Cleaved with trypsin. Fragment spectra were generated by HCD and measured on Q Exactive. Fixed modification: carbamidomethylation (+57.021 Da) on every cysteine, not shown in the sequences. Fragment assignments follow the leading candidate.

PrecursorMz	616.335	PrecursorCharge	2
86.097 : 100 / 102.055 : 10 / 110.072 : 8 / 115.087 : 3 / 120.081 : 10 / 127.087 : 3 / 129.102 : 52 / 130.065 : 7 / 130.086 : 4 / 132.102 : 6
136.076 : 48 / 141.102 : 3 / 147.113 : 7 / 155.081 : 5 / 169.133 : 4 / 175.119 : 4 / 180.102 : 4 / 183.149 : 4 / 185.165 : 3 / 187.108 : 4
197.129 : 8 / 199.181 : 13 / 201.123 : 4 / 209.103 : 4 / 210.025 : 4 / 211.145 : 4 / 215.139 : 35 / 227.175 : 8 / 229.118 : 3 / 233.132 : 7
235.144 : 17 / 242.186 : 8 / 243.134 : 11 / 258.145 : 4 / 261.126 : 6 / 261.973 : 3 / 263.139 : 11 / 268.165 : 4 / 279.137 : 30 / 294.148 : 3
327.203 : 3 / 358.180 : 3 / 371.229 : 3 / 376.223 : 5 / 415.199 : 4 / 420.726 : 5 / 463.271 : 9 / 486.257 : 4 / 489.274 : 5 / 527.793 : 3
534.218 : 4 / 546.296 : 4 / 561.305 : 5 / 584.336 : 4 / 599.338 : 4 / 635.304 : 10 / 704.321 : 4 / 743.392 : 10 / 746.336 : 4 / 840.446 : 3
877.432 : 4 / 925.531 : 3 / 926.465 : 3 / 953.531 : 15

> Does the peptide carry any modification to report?
Yes. Modification(s): oxidation on M10.

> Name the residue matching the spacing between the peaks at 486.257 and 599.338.
Here the gap is 113.081, a match for leucine or isoleucine (L/I) with its residue mass of 113.084.

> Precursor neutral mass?
1230.655 Da. Working: subtract the proton mass 1.00728 from the m/z, then multiply by 2.

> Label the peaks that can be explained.
86.097	imm L/I
215.139	y2-CH4SO
279.137	y2
953.531	b9
743.392	b7
102.055	imm E
242.186	b2
261.126	y2-H2O
132.102	y1
489.274	y4
420.726	b8^2
268.165	internal GPL
486.257	b4
546.296	y5
599.338	b5
584.336	precursor-CH4SO^2
415.199	internal GPLM[Oxidation]
258.145	internal LSG
840.446	b8
371.229	b3
925.531	a9
358.180	internal PLM[Oxidation]

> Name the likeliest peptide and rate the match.
* LKEDLSGPLM[Oxidation]L: 99%

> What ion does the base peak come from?
m/z 86.097: imm L/I, the immonium ion of leucine or isoleucine.

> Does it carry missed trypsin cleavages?
Missed after K2; count 1.

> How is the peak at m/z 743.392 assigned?
That peak, m/z 743.392, is b7: the first 7 residues (LKEDLSG), charge 1+.

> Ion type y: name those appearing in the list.
y1, y2, y4 and y5.